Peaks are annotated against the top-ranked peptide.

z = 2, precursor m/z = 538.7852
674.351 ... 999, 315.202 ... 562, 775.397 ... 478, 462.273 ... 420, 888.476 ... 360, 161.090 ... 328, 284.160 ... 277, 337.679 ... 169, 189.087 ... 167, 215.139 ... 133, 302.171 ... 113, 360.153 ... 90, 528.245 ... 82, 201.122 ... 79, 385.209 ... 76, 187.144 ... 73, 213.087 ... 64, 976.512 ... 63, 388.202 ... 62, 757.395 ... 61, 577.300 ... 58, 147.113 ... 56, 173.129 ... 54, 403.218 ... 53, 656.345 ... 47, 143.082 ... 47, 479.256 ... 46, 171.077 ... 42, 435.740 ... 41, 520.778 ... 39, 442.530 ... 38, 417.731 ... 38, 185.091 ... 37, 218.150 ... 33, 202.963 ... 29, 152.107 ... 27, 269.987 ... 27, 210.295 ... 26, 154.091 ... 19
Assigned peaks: 147.113 y(1) +K; 218.150 y(2) +A; 315.202 y(3) +P; 462.273 y(4) +F; 577.300 y(5) +D; 674.351 y(6) +P; 337.679 y(6)^2; 775.397 y(7) +T; 388.202 y(7)^2; 888.476 y(8) +L; 189.087 b(2) +TS; 302.171 b(3) +L; 403.218 b(4) +T; 201.122 y(2)-17; 656.345 y(6)-18; 757.395 y(7)-18; 435.740 y(8)-18^2; 479.256 y(9)-18^2; 171.077 b(2)-18; 284.160 b(3)-18; 385.209 b(4)-18; 161.090 a(2); 185.091 PD-28 internal; 187.144 LT-28 internal; 213.087 PD internal; 215.139 LT internal; 360.153 PDF internal; 528.245 PDFPA internal
Best hit: TSLTPDFPAK (prob. 0.99)
Calculated mass: 1075.5550 Da
Precursor error: +0.8 ppm
Share of listed intensity explained: 92%

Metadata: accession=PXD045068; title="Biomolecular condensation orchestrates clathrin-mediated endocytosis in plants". Biological source: Arabidopsis thaliana. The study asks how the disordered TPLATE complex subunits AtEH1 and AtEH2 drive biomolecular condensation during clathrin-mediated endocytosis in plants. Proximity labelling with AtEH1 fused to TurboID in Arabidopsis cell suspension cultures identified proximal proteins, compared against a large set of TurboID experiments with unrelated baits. Conditions of this sample: strain: PSB-D; material: cell suspension culture. Proteins were cut into peptides with trypsin. Measurements were performed with Q Exactive as the instrument.